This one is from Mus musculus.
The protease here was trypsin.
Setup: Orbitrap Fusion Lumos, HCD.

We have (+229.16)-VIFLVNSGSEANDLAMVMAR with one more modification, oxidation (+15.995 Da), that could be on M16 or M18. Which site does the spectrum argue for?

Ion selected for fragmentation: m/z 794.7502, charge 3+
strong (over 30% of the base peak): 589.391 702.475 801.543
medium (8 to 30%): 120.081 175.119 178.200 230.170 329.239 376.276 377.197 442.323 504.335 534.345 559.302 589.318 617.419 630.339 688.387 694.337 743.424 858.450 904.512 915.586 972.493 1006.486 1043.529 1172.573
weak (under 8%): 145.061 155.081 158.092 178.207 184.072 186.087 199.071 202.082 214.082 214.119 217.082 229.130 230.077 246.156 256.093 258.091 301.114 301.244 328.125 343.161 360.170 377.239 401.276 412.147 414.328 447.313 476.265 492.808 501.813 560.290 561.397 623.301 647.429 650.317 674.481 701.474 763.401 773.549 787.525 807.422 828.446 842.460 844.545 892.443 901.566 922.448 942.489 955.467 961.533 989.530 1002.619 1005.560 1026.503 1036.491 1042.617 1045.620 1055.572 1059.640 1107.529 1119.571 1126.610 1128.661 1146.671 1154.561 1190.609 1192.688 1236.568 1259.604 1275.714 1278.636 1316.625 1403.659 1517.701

It sits on M16: (+229.16)-VIFLVNSGSEANDLAM(+15.99)VMAR. Fits M16, not M18: y3 at 377.197 and y4 at 476.265.

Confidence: 99%
Ions assigned: 120.081 (imm. F), 145.061 (SG internal), 158.092 (y1-NH3), 175.119 (y1), 184.072 (NS-H2O internal), 186.087 (AN internal), 199.071 (SE-H2O internal), 202.082 (NS internal), 214.119 (VN internal), 217.082 (SE internal), 229.130 (y2-NH3), 230.077 (ND internal), 230.170 (intact tag), 246.156 (y2), 301.114 (AND internal), 301.244 (a1), 329.239 (b1), 343.161 (NDL internal), 360.170 (y3-NH3), 377.197 (y3), 414.328 (a2), 442.323 (b2), 476.265 (y4), 559.302 (y5-CH4SO), 561.397 (a3), 589.391 (b3), 623.301 (y5), 630.339 (y6-CH4SO), 674.481 (a4), 694.337 (y6), 702.475 (b4), 743.424 (y7-CH4SO), 773.549 (a5), 801.543 (b5), 807.422 (y7), 858.450 (y8-CH4SO), 915.586 (b6), 922.448 (y8), 972.493 (y9-CH4SO), 1002.619 (b7), 1036.491 (y9), 1042.617 (b8-NH3), 1043.529 (y10-CH4SO), 1059.640 (b8), 1107.529 (y10), 1128.661 (b9-H2O), 1146.671 (b9), 1172.573 (y11-CH4SO), 1236.568 (y11), 1259.604 (y12-CH4SO), 1275.714 (b10), 1316.625 (y13-CH4SO), 1403.659 (y14-CH4SO), 1517.701 (y15-CH4SO)